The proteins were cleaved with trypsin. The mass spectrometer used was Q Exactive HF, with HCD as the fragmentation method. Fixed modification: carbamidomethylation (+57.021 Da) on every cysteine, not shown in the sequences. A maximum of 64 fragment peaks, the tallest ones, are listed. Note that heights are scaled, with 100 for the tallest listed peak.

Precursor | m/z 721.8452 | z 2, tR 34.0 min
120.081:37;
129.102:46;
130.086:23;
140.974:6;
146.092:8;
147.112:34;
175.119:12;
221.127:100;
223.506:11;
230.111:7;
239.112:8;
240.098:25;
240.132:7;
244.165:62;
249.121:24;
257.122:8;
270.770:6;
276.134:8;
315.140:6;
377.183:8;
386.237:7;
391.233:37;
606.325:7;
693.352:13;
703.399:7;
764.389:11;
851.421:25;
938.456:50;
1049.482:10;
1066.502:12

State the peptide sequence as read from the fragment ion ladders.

The precursor has m/z 721.8452 and charge 2+, which gives a neutral mass of 1441.676 Da.

y series, C-terminal residue first, counted from water plus a proton (19.018):
y1 147.112: +128.094 = K
y2 244.165: +97.053 = P
y3 391.233: +147.068 = F
y5 606.325: +215.092 = a gap that may be N + T, or Q + S (this step gives no order)
y6 693.352: +87.027 = S
y7 764.389: +71.037 = A
y8 851.421: +87.032 = S
y9 938.456: +87.035 = S
y10 1066.502: +128.046 = Q
Last y ion to whole peptide (MH+): 376.18 = residues left unassigned

Start at 1.007 (a proton) and follow the b series from the N-terminus:
b2 249.121: +248.114 = a gap that may be F + T (this step gives no order)
b3 377.183: +128.062 = Q

What the steps support is [248.114 Da]QQSSAS[215.092 Da]FPK; they leave the rest open.

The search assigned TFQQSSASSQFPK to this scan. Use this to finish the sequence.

TF accounts for the 248.114 gap (calc. 248.116).
SQ accounts for the 215.092 gap (calc. 215.091).
Its calculated mass is 1441.684 Da, and the precursor gives 1441.676.

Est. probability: 0.99
Matched peaks: 221.13 = a2+, 244.17 = y2+, 938.46 = y9+, 129.10 = y1-H2O+, 391.23 = y3+, 120.08 = imm. F, 147.11 = y1+, 851.42 = y8+, 249.12 = b2+, 130.09 = y1-NH3+, 693.35 = y6+, 1066.50 = y10+, 764.39 = y7+, 1049.48 = y10-NH3+, 276.13 = internal-FQ, 377.18 = b3+, 257.12 = internal-QQ, 606.33 = y5+